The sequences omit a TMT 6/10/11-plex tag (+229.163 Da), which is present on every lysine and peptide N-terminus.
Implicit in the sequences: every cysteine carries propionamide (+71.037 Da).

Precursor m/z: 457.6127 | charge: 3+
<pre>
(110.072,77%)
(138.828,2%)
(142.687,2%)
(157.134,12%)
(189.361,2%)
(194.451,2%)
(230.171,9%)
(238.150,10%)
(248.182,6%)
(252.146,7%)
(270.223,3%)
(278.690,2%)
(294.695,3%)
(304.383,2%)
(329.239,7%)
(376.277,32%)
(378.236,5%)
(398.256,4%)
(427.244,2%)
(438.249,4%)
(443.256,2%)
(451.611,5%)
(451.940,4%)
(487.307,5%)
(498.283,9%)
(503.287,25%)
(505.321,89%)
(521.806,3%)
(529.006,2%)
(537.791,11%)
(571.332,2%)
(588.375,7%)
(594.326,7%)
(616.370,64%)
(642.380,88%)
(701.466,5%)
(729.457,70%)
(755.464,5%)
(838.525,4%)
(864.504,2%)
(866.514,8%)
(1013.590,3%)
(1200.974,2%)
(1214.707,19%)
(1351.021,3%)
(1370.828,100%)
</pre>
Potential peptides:
1. VCLLHEK (confidence 99%)
Modifications: only the fixed ones
Chemical formula: C56[13C]8H109N13[15N]2O15S
Error: +0.4 ppm
Bond coverage: 6 of 6
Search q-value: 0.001
Protein: Albumin (Alb, P07724)
Location: 484-490
Protein's organism: Mus musculus
Order taken from the database: none
Peak assignments:
- p, 1370.828
- y2, 505.321
- y3, 642.380
- Imm-H, 110.072
- b4, 729.457
- b3, 616.370
- y1, 376.277
- b2, 503.287
- tag ion, 230.171
- b6++, 498.283
- b5, 866.514
- b1, 329.239
- a3, 588.375
- p-H2O+++, 451.611
- y2-H2O, 487.307
- a4, 701.466
- y4, 755.464
- y4++, 378.236
- a5, 838.525
- p-NH3+++, 451.940
- y6++, 521.806

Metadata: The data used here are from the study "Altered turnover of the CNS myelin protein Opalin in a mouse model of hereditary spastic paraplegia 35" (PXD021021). The sample was sourced from Mus musculus. The sample: material: brain myelin; mixed conditions: wild type and FA2H knockout at 6, 13 and 17 months. Cleaved with trypsin. MS instrument: LTQ Orbitrap Velos. Charge deconvolution was applied to those fragments whose charge was readable.